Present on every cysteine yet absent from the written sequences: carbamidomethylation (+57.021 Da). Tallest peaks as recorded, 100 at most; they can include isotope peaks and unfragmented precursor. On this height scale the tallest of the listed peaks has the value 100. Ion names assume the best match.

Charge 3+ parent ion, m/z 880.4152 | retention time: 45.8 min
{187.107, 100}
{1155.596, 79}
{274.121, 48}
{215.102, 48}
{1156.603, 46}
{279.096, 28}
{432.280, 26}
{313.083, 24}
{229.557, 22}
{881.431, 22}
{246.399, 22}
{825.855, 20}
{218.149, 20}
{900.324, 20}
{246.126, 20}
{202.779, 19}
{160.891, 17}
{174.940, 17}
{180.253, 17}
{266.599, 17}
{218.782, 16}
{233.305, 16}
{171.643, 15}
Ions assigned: 218.149 is y2 +AK; 432.280 is y4 +TL; 1155.596 is y10; 215.102 is b2 +DV; 187.107 is a2; 246.126 is int(LC-CO); 274.121 is int(LC); 279.096 is int(YD); 1156.603 is y10 13C
Sequence: DVYDLCILDVMM(+15.99)PYKDGYTLAK
Confidence: outside chance
Alternatives: DVYDLCILDVM(+15.99)MPYKDGYTLAK - outside chance

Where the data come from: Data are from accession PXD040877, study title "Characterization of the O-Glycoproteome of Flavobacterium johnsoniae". The sample was prepared from Flavobacterium johnsoniae UW101. Conditions of this sample: strain: UW101; material: soluble fraction; extract: SDS-PAGE gel bands, trypsin digest. Protein cleavage by trypsin. Spectra were acquired on Orbitrap Fusion Lumos.